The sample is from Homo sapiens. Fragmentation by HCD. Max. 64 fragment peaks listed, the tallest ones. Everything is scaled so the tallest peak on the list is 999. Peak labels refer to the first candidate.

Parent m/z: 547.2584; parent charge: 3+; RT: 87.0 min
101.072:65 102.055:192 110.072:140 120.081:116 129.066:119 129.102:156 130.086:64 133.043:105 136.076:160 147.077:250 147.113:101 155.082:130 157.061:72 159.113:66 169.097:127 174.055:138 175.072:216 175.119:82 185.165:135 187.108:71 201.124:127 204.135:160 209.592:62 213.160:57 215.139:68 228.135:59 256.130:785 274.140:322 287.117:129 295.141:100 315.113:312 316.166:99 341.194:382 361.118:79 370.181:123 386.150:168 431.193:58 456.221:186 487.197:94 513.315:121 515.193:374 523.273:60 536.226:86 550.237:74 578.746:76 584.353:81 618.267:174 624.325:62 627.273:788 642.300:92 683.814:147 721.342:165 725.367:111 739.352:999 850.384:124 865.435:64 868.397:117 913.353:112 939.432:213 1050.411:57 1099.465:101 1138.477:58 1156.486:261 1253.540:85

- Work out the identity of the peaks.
  147.11 = y1 | 204.14 = y2 | 341.19 = y3 | 456.22 = y4 | 642.30 = y5 | 739.35 = y6 | 370.18 = y6++ | 868.40 = y7 | 939.43 = y8 | 1099.47 = y9 | 550.24 = y9++ | 1156.49 = y10 | 578.75 = y10++ | 1253.54 = y11 | 627.27 = y11++ | 683.81 = y12++ | 175.07 = b2 | 274.14 = b3 | 129.10 = y1-H2O | 130.09 = y1-NH3 | 187.11 = y2-NH3 | 850.38 = y7-H2O | 1138.48 = y10-H2O | 618.27 = y11-H2O++ | 157.06 = b2-H2O | 256.13 = b3-H2O | 147.08 = a2 | 155.08 = int. PG | 185.17 = int. VL-CO | 213.16 = int. VL | 315.11 = int. PGC[+57.0215] | 361.12 = int. C[+57.0215]AE | 386.15 = int. PGC[+57.0215]A | 515.19 = int. PGC[+57.0215]AE | 536.23 = int. PWN[+0.9840]H | 102.06 = imm(E) | 110.07 = imm(H) | 133.04 = imm(C(cam))

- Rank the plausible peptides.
  SSVLPGC[+57.0215]AEPWN[+0.9840]HGK
Confidence in the match: 99%

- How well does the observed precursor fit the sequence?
  Taking 547.2560 as the calculated m/z, the error equals +4.5 ppm.

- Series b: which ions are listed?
  b2 and b3.

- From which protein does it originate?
  Immunoglobulin heavy constant alpha 1 (IGHA1, P01876), residues 186 to 200.

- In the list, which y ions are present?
  y1, y2, y3, y4, y5, y6, y7, y8, y9, y10, y11 and y12.